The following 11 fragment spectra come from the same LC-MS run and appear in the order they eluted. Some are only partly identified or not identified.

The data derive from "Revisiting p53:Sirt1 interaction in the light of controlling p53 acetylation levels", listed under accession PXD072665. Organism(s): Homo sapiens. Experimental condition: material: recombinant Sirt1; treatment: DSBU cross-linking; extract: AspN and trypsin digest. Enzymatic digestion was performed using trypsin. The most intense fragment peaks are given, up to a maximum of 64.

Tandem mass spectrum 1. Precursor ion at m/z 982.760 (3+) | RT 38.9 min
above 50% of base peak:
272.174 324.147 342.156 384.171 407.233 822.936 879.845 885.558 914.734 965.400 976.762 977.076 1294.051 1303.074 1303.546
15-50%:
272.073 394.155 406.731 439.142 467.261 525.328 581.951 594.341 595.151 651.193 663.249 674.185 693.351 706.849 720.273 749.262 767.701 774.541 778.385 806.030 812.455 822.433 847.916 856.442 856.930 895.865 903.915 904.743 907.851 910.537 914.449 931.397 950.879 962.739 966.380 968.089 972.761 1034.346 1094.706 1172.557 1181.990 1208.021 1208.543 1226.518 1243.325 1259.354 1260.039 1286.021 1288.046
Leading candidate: FHSC(cam)ESDEEDRASHASSSDWTPRPR
Probability correct: 85%
Intensity explained: 17%
Protein: NAD-dependent protein deacetylase sirtuin-1 (SIRT1, Q96EB6)
Protein positions: 157-181
Organism: Homo sapiens
Neutral mass: 2945.258 Da
Peptide ends: one end was not made by the enzyme
Residues whose order the peaks leave open: F1-S3, E5-A15, S16-D19, W20-T21, P22-R23, P24-R25
Fragment matches:
- 272.174: y2
- 406.731: y6²⁺
- 525.328: y4
- 812.455: y6
- 879.845: b15²⁺
- 976.762: precursor-H2O³⁺
- 977.076: precursor-NH3³⁺
- 1208.021: y21²⁺
- 1288.046: y22²⁺

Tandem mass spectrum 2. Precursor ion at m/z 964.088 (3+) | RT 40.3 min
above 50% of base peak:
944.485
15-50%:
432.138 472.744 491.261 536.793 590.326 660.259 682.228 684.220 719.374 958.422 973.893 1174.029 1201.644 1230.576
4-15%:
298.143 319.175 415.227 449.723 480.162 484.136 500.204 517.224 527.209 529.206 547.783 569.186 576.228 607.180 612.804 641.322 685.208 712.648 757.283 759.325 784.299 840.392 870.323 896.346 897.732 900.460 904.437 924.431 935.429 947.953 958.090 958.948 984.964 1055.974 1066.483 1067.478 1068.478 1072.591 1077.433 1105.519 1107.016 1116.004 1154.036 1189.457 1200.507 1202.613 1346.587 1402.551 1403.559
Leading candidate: SNDDLDVSESKGC(cam)MEEKPQEVQTSR + a sodium ion in place of a proton (+21.982 Da) (site open)
Probability correct: 40%
Neutral mass: 2889.242 Da
Fragment matches:
- 432.138: b4
- 472.744: y8²⁺
- 491.261: y4
- 527.209: b5-H2O
- 536.793: y9²⁺
- 590.326: y5
- 660.259: b6
- 719.374: y6
- 759.325: b7
- 944.485: y8
- 958.090: precursor-H2O³⁺
- 958.422: precursor-NH3³⁺
- 973.893: b17²⁺
- 1066.483: y18²⁺
- 1072.591: y9
- 1077.433: b19-H2O²⁺
- 1107.016: y19-H2O²⁺
- 1116.004: y19²⁺
- 1200.507: b21²⁺
- 1201.644: y10

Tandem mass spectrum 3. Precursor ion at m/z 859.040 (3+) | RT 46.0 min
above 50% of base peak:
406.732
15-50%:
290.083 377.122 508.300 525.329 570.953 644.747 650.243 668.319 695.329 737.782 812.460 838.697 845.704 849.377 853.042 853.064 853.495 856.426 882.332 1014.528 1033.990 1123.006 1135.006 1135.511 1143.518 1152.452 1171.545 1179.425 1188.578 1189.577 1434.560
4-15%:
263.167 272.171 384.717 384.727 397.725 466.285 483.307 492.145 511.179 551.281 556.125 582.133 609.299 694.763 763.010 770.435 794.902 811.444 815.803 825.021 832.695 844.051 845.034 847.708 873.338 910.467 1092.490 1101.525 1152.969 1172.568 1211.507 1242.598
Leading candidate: C(cam)ESDEEDRASHASSSDWTPRPR
Probability correct: 90%
Intensity explained: 51%
Protein: NAD-dependent protein deacetylase sirtuin-1 (SIRT1, Q96EB6)
Protein positions: 160-181
Organism: Homo sapiens
Neutral mass: 2574.098 Da
Peptide ends: one end was not made by the enzyme
Residues whose order the peaks leave open: C1-E2, S3-D4, E5-R8, A9-S10, H11-A12, S15-D16, W17-T18, P19-R20, P21-R22
Fragment matches:
- 263.167: y4²⁺
- 272.171: y2
- 290.083: b2
- 397.725: y6-H2O²⁺
- 406.732: y6²⁺
- 492.145: b4
- 508.300: y4-NH3
- 511.179: b8²⁺
- 525.329: y4
- 551.281: y9²⁺
- 650.243: b11-NH3²⁺
- 737.782: b13²⁺
- 812.460: y6
- 815.803: b15-H2O²⁺
- 853.042: precursor-H2O³⁺
- 882.332: b16²⁺
- 910.467: y7-NH3
- 1014.528: y8
- 1101.525: y9
- 1135.006: y20-NH3²⁺
- 1135.511: y20-NH3²⁺ M+1
- 1143.518: y20²⁺
- 1152.452: b20²⁺
- 1171.545: y10-NH3
- 1179.425: b10
- 1188.578: y10
- 1189.577: y10 M+1
- 1242.598: y11-NH3

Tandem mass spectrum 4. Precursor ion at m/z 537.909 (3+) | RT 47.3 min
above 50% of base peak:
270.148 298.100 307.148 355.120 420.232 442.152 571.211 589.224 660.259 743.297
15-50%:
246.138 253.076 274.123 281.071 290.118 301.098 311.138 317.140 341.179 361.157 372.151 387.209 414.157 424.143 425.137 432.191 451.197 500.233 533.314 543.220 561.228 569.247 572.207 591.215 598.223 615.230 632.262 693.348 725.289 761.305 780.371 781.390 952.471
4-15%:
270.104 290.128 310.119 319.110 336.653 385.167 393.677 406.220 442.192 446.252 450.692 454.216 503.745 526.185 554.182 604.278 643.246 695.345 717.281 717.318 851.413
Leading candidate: C(cam)HGSFATASC(cam)LIC(cam)K
Probability correct: 99%
Intensity explained: 65%
Protein: NAD-dependent protein deacetylase sirtuin-1 (SIRT1, Q96EB6)
Protein positions: 362-375
Organism: Homo sapiens
Neutral mass: 1610.705 Da
Peptide ends: one end was not made by the enzyme
Residues whose order the peaks leave open: C1-H2, C13-K14
Fragment matches:
- 270.104: a2
- 274.123: int C(cam)L
- 290.118: y2-NH3
- 298.100: b2
- 301.098: int ASC(cam)-H2O
- 307.148: y2
- 319.110: int ASC(cam)
- 355.120: b3
- 361.157: int SC(cam)L
- 372.151: b7-H2O²⁺
- 387.209: int C(cam)LI
- 414.157: a4
- 420.232: y3
- 424.143: b4-H2O
- 432.191: int ASC(cam)L
- 442.152: b4
- 503.745: y9-NH3²⁺
- 533.314: y4
- 561.228: a5
- 571.211: b5-H2O
- 589.224: b5
- 632.262: a6
- 660.259: b6
- 693.348: y5
- 743.297: b7-H2O
- 761.305: b7
- 780.371: y6
- 851.413: y7
- 952.471: y8

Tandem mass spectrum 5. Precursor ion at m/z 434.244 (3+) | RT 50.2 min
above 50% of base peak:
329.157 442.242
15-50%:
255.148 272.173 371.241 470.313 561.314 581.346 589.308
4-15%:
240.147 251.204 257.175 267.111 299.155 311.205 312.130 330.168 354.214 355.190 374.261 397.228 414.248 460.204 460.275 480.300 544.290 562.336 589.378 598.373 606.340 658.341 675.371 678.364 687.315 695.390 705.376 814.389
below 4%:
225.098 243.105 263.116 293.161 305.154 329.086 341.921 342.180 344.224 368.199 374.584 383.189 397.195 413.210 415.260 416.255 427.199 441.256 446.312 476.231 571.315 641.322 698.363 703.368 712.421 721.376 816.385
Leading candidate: RGDIFNQVVPR
Probability correct: 99%
Intensity explained: 64%
Protein: NAD-dependent protein deacetylase sirtuin-1 (SIRT1, Q96EB6)
Protein positions: 384-394
Organism: Homo sapiens
Neutral mass: 1299.710 Da
Peptide ends: one end was not made by the enzyme
Residues whose order the peaks leave open: R1-G2, P10-R11
Fragment matches:
- 255.148: y2-NH3
- 272.173: y2
- 312.130: b3-NH3
- 329.157: b3
- 342.180: int NQV
- 354.214: y3-NH3
- 371.241: y3
- 414.248: a4
- 442.242: b4
- 470.313: y4
- 544.290: y9²⁺
- 561.314: a5
- 581.346: y5-NH3
- 589.308: b5
- 598.373: y5
- 695.390: y6-NH3
- 712.421: y6
- 814.389: b7-NH3

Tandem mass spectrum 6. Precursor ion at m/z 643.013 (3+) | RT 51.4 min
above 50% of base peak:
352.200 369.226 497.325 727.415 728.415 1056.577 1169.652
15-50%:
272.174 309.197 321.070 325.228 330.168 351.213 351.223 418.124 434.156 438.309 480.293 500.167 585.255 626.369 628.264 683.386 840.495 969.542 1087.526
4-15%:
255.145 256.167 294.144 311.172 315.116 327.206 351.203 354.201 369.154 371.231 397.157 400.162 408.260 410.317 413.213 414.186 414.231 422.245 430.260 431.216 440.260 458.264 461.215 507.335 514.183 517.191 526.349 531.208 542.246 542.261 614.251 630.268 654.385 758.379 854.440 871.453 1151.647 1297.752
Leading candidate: LCCNPVKLSEITEKPPR
Probability correct: 99%
Intensity explained: 69%
Protein: NAD-dependent protein deacetylase sirtuin-1 (SIRT1, Q96EB6)
Protein positions: 500-516
Organism: Homo sapiens
Neutral mass: 1926.017 Da
Residues whose order the peaks leave open: L1-N4, P16-R17
Fragment matches:
- 255.145: y2-NH3
- 272.174: y2
- 311.172: int NPV
- 315.116: int CNP
- 321.070: int CCN
- 325.228: int PVK
- 330.168: int LSE
- 351.213: y3-H2O
- 352.200: y3-NH3
- 369.226: y3
- 414.186: int CNPV
- 418.124: int CCNP
- 431.216: int SEIT
- 434.156: b4
- 438.309: int PVKL
- 458.264: int KLSE
- 480.293: y4-NH3
- 497.325: y4
- 514.183: b5-NH3
- 531.208: b5
- 626.369: y5
- 630.268: b6
- 654.385: int PVKLSE
- 727.415: y6
- 758.379: b7
- 840.495: y7
- 854.440: b8-NH3
- 871.453: b8
- 969.542: y8
- 1056.577: y9
- 1087.526: b10
- 1151.647: y10-H2O
- 1169.652: y10
- 1297.752: y11

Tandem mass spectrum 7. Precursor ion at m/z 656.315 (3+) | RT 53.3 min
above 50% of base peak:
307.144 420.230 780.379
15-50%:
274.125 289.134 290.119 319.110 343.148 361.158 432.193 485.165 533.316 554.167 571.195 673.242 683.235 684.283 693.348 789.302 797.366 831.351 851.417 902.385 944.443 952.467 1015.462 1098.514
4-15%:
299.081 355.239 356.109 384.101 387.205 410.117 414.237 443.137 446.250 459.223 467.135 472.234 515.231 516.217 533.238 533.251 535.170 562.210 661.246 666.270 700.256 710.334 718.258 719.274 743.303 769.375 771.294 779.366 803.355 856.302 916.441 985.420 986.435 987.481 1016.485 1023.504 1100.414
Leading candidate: IIQ(deam)C(cam)HGSFATASC(cam)LIC(cam)K
Probability correct: 85%
Intensity explained: 51%
Protein: NAD-dependent protein deacetylase sirtuin-1 (SIRT1, Q96EB6)
Protein positions: 359-375
Organism: Homo sapiens
Neutral mass: 1965.923 Da
Residues whose order the peaks leave open: I1-G6, C16-K17
Fragment matches:
- 274.125: int C(cam)L
- 289.134: y2-H2O
- 290.119: y2-NH3
- 307.144: y2
- 319.110: int ASC(cam)
- 343.148: int SC(cam)L-H2O
- 361.158: int SC(cam)L
- 420.230: y3
- 432.193: int ASC(cam)L
- 533.316: y4
- 693.348: y5
- 710.334: b6
- 769.375: a7
- 780.379: y6
- 797.366: b7
- 851.417: y7
- 916.441: a8
- 944.443: b8
- 952.467: y8
- 1023.504: y9
- 1098.514: b10-H2O

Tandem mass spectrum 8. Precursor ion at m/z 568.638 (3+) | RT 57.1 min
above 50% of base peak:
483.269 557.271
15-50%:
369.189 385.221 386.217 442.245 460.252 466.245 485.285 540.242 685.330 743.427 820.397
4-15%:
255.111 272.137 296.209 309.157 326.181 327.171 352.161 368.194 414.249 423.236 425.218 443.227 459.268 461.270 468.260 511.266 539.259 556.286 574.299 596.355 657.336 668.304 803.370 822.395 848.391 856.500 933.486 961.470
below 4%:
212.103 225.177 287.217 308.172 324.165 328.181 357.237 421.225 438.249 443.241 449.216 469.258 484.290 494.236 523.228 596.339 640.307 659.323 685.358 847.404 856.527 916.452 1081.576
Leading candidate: RLDGN(deam)QYLFLPPNR
Probability correct: 60%
Other candidates: RLDGNQ(deam)YLFLPPNR (35%)
Protein: NAD-dependent protein deacetylase sirtuin-1 (SIRT1, Q96EB6)
Protein positions: 636-649
Organism: Homo sapiens
Neutral mass: 1702.892 Da
Fragment matches (top candidate):
- 212.103: int PN
- 272.137: y2-NH3
- 309.157: int PPN
- 368.194: b3-NH3
- 369.189: y3-NH3
- 385.221: b3
- 386.217: y3
- 414.249: a4
- 425.218: b4-NH3
- 442.245: b4
- 466.245: y4-NH3
- 483.269: y4
- 539.259: b5-H2O
- 540.242: b5-NH3
- 557.271: b5
- 596.355: y5
- 657.336: a6
- 668.304: b6-NH3
- 685.330: b6
- 743.427: y6
- 820.397: a7
- 848.391: b7
- 856.500: y7
- 933.486: a8
- 961.470: b8

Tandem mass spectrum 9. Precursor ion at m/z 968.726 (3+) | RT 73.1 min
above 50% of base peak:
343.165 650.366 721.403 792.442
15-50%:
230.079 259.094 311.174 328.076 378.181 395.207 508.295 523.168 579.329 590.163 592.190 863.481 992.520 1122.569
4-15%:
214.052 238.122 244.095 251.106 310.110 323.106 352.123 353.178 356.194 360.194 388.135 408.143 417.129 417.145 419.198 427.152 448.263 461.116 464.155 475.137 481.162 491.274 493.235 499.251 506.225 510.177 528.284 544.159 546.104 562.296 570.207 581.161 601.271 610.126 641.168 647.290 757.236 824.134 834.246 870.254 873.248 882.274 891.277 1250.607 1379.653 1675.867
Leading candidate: DNLYDEDDDDEGEEEEEAAAAAIGYR
Probability correct: 99%
Intensity explained: 58%
Protein: NAD-dependent protein deacetylase sirtuin-1 (SIRT1, Q96EB6)
Protein positions: 118-143
Organism: Homo sapiens
Neutral mass: 2903.156 Da
Peptide ends: one end was not made by the enzyme
Residues whose order the peaks leave open: D1-N2, D5-E13, G24-R26
Fragment matches:
- 230.079: b2
- 259.094: int EE
- 343.165: b3
- 378.181: y3-NH3
- 388.135: int EEE
- 395.207: y3
- 408.143: int YDE
- 417.129: int DDEG
- 461.116: int DDDD
- 475.137: int DEDD
- 506.225: b4
- 508.295: y4
- 523.168: int YDED
- 562.296: y5-NH3
- 579.329: y5
- 650.366: y6
- 721.403: y7
- 792.442: y8
- 863.481: y9
- 992.520: y10
- 1250.607: y12
- 1379.653: y13

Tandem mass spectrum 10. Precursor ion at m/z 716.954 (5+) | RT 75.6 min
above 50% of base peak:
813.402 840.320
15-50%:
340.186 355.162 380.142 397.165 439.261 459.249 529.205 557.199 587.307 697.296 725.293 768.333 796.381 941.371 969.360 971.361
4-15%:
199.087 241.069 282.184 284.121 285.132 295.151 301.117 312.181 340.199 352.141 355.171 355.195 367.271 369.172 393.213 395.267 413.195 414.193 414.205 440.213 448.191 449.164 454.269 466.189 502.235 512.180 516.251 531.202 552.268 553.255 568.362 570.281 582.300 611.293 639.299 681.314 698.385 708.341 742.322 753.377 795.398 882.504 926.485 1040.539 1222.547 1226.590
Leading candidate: C(pyrocam)PRC(cam)PADEPLAIMKPEIVFFGENLPEQFHR
Probability correct: 40%
Neutral mass: 3579.734 Da
Fragment matches:
- 199.087: b3²⁺
- 282.184: int PLA
- 295.151: y2-NH3
- 301.117: int GEN
- 312.181: y2
- 340.186: int EPL
- 355.162: int PEQ
- 369.172: a3
- 380.142: b3-NH3
- 395.267: int PLAI
- 397.165: b3
- 413.195: int QFH
- 414.193: int PRC(cam)
- 439.261: int PEIV
- 459.249: y3
- 502.235: int PEQF
- 529.205: a4
- 557.199: b4
- 570.281: y4-NH3
- 587.307: y4
- 697.296: a6
- 725.293: b6
- 795.398: y6-H2O
- 796.381: y6-NH3
- 813.402: y6
- 840.320: b7
- 926.485: y7
- 941.371: a8
- 969.360: b8
- 1040.539: y8
- 1226.590: y10

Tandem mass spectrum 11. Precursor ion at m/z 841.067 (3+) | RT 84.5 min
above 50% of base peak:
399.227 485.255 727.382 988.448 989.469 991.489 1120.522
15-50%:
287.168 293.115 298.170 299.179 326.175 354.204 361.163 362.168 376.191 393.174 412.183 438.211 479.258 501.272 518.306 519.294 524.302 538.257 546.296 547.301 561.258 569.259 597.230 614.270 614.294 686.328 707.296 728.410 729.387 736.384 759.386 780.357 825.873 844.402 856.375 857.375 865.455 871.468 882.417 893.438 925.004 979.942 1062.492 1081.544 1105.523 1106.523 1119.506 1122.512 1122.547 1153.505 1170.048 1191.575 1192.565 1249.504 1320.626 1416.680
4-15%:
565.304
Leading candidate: LAVDFPDLPDPQAMFDIEYFR + a sodium ion in place of a proton (+21.982 Da) (site open)
Probability correct: 90%
Protein: NAD-dependent protein deacetylase sirtuin-1 (SIRT1, Q96EB6)
Protein positions: 283-303
Organism: Homo sapiens
Neutral mass: 2520.179 Da
Fragment matches:
- 326.175: int PDL
- 376.191: int FDI
- 399.227: b4
- 485.255: y3
- 546.296: b5
- 614.294: y4
- 727.382: y5
- 825.873: y13²⁺
- 871.468: b8
- 882.417: y14²⁺
- 979.942: y16-NH3²⁺
- 988.448: y16²⁺
- 989.469: y7
- 1105.523: b10
- 1106.523: b10 M+1
- 1119.506: y18²⁺
- 1120.522: y8
- 1191.575: y9
- 1416.680: y11